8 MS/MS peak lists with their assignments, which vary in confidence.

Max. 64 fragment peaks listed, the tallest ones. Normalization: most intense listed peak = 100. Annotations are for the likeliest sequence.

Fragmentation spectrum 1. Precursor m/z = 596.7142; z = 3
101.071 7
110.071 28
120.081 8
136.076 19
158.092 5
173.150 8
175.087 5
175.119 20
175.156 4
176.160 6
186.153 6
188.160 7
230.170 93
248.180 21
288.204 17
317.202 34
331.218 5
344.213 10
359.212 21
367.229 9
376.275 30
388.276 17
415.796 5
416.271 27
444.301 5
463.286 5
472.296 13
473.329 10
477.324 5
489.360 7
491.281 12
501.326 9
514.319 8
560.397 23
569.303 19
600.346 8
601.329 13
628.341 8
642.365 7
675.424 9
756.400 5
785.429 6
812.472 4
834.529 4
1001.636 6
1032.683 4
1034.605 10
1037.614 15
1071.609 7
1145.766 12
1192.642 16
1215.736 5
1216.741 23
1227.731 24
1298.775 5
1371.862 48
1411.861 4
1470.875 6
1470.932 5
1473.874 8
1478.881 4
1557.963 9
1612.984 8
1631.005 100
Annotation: 230.170 cleaved tag; 317.202 b1; 376.275 y1; 388.276 a2; 416.271 b2; 489.360 y2; 560.397 y3; 642.365 b4; 675.424 y4; 812.472 internal PELK(+229.16)D; 1032.683 y5; 1145.766 y6; 1227.731 b7; 1298.775 b8; 1371.862 y8; 1411.861 b9; 1470.932 y9
Ranking: {"(+229.16)-SVPELK(+229.16)DALK(+229.16) isolated at M+1": "99%"}
Calculated mass: 1786.1173 Da; Species: Homo sapiens

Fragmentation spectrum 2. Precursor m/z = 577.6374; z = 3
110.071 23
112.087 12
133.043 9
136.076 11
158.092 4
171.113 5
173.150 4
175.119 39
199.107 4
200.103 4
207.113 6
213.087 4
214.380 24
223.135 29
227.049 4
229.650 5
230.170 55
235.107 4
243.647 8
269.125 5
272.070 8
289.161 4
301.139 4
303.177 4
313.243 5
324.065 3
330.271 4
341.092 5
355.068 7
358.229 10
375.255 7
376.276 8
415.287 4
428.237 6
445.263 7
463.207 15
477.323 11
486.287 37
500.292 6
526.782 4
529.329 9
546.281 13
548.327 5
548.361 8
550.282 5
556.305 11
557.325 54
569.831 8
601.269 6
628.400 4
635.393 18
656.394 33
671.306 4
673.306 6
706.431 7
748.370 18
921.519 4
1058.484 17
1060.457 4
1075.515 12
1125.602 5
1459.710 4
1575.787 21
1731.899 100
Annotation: 112.087 imm(R-NH3); 158.092 y1-NH3; 175.119 y1; 223.135 y3^2+; 230.170 cleaved tag; 358.229 b1; 428.237 y3-NH3; 445.263 y3; 486.287 b2; 529.329 a3; 557.325 b3; 628.400 a4; 656.394 b4; 748.370 y6; 1058.484 y9-NH3; 1075.515 y9
Ranking: {"(+229.16)-QQAVPTESTDNRR": "99%"}
Calculated mass: 1729.8910 Da; Error: -0.4 ppm; Species: Homo sapiens

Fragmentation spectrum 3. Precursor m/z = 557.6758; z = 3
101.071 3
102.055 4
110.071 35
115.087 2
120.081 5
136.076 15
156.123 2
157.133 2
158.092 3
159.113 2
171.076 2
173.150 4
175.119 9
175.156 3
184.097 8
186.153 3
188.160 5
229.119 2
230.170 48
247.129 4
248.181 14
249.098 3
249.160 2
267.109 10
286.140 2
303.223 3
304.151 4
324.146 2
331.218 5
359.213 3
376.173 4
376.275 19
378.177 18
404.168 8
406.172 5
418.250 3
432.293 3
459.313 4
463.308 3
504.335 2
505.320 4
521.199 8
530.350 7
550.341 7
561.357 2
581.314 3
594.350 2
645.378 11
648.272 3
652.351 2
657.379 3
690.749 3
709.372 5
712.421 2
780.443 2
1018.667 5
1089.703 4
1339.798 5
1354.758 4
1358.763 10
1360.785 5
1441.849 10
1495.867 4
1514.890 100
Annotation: 102.055 imm(E); 136.076 imm(Y); 230.170 cleaved tag; 303.223 a1; 331.218 b1; 376.275 y1; 418.250 b2; 505.320 y2; 581.314 b3; 652.351 b4; 709.372 b5; 1018.667 y5; 1089.703 y6; 1339.798 y8
Ranking: {"(+229.16)-TSYAGVK(+229.16)EK(+229.16) isolated at M+1": "95%"}
Calculated mass: 1669.0019 Da; Species: Homo sapiens

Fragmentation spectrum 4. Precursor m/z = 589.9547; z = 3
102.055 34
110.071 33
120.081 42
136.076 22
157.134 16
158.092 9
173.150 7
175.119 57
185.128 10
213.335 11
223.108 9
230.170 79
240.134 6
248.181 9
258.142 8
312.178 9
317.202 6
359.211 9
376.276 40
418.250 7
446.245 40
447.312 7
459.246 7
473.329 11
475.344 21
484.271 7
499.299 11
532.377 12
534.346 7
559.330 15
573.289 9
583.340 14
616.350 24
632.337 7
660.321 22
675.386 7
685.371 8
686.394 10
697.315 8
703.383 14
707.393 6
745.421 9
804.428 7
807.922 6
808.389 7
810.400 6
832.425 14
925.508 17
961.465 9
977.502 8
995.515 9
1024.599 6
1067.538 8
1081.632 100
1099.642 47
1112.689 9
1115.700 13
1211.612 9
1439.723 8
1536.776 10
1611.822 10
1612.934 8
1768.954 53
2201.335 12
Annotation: 102.055 imm(E); 110.071 imm(H); 120.081 imm(F); 158.092 y1-NH3; 175.119 y1; 230.170 cleaved tag; 312.178 y2; 317.202 b1; 418.250 a2; 446.245 b2; 459.246 y3; 559.330 b3; 573.289 y4; 616.350 b4; 660.321 y5; 675.386 a5; 685.371 b5-H2O; 703.383 b5; 804.428 a6; 832.425 b6; 961.465 b7
Ranking: {"(+229.16)-SEIGSEEFSNFHR": "99%"}
Calculated mass: 1766.8427 Da; Error: -0.2 ppm; Species: Homo sapiens

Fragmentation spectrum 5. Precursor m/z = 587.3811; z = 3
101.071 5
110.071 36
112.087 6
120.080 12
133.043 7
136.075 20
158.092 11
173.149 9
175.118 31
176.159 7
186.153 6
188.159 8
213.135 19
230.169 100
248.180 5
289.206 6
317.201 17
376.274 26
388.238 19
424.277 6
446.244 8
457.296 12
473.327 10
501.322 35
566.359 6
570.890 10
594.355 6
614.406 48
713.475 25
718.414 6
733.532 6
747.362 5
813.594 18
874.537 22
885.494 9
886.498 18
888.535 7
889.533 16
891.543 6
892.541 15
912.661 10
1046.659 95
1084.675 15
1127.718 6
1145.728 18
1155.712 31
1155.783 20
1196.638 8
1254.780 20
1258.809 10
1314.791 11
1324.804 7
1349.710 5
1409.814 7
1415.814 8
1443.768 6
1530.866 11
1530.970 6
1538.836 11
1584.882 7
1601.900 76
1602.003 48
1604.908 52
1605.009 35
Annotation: 230.169 cleaved tag; 289.206 a1; 317.201 b1; 376.274 y1; 388.238 b2; 473.327 a3; 501.322 b3; 614.406 b4; 713.475 b5; 733.532 y2; 1046.659 y5; 1127.718 y6-H2O; 1145.728 y6; 1258.809 y7
Ranking: {"(+229.16)-SAILVPSEK(+229.16)K(+229.16) isolated at M+1": "99%"}
Calculated mass: 1758.1224 Da; Species: Homo sapiens

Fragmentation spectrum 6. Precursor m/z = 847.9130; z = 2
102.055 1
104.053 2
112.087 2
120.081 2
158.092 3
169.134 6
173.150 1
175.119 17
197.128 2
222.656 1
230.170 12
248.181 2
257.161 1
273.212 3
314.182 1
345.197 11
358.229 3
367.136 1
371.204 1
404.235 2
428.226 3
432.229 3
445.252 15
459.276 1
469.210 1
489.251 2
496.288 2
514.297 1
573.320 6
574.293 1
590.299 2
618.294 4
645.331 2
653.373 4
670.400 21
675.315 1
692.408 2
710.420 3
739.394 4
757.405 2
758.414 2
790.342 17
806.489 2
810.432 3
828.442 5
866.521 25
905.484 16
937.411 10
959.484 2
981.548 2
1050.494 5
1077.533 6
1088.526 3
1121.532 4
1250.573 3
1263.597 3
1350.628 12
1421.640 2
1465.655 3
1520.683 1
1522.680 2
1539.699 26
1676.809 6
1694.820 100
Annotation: 102.055 imm(E); 112.087 imm(R-NH3); 120.081 imm(F); 158.092 y1-NH3; 175.119 y1; 230.170 cleaved tag; 257.161 y2-NH3; 314.182 y3-NH3; 345.197 b1; 371.204 y4-NH3; 404.235 a2; 428.226 y5-NH3; 432.229 b2; 445.252 y5; 489.251 b3; 574.293 y6; 590.299 a4; 618.294 b4; 645.331 y7; 675.315 b5; 758.414 y8; 790.342 b6; 905.484 y9; 937.411 b7; 1050.494 b8; 1077.533 y11; 1121.532 b9; 1250.573 b10; 1263.597 y13; 1350.628 y14; 1421.640 b13; 1694.820 p
Ranking: {"(+229.16)-DSGEGDFLAEGGGVR": "99%"}
Calculated mass: 1693.8110 Da; Error: +0.2 ppm; Species: Homo sapiens

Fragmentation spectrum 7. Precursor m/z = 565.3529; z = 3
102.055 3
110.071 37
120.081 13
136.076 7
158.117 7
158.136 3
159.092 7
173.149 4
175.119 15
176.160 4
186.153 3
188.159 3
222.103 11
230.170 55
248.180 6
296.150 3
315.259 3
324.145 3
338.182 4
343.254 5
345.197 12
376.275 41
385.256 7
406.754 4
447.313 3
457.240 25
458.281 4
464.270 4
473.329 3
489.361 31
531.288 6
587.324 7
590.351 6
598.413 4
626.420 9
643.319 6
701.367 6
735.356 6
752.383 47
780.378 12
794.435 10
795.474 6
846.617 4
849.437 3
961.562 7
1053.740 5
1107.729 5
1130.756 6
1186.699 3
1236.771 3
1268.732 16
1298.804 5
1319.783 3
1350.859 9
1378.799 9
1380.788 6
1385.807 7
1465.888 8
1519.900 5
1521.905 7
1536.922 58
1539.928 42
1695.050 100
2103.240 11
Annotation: 120.081 imm(F); 230.170 cleaved tag; 345.197 b1; 376.275 y1; 458.281 b2; 587.324 b3; 701.367 b4; 846.617 y3; 1107.729 y5; 1236.771 y6
Ranking: {"(+229.16)-DLQ(+0.98)NFLK(+229.16)K(+229.16)": "75%", "(+229.16)-DLQ(+0.98)NFK(+229.16)LK(+229.16)": "5%"}
Two adjacent residues could be the other way round.

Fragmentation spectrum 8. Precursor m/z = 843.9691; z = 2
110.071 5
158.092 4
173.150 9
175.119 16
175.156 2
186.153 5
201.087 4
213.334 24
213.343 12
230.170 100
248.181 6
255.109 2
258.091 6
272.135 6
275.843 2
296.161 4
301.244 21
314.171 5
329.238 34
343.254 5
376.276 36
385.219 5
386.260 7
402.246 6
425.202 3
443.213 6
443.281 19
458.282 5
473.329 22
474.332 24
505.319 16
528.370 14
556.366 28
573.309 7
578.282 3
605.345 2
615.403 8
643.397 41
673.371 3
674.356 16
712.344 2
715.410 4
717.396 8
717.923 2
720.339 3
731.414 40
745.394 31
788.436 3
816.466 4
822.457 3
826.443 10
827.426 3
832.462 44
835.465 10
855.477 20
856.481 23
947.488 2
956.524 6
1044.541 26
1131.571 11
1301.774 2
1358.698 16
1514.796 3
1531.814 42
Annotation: 230.170 cleaved tag; 301.244 a1; 329.238 b1; 376.276 y1; 386.260 b2; 443.281 b3; 505.319 y2; 528.370 a4; 556.366 b4; 615.403 a5; 643.397 b5; 731.414 y4; 832.462 y5; 855.477 b7; 947.488 y6; 956.524 b8; 1044.541 y7; 1131.571 y8; 1358.698 y11
Ranking: {"(+229.16)-VGGLSPDTPEEK(+229.16)": "99%"}
Calculated mass: 1685.9242 Da; Error: -0.3 ppm; Species: Homo sapiens

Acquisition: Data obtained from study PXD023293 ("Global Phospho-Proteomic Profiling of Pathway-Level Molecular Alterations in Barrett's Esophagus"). The biological material was derived from Homo sapiens. The digestion used trypsin. Acquisition instrument: Q Exactive HF-X. The peak lists were processed by MaxQuant, which moves fragments of known charge to their 1+ m/z.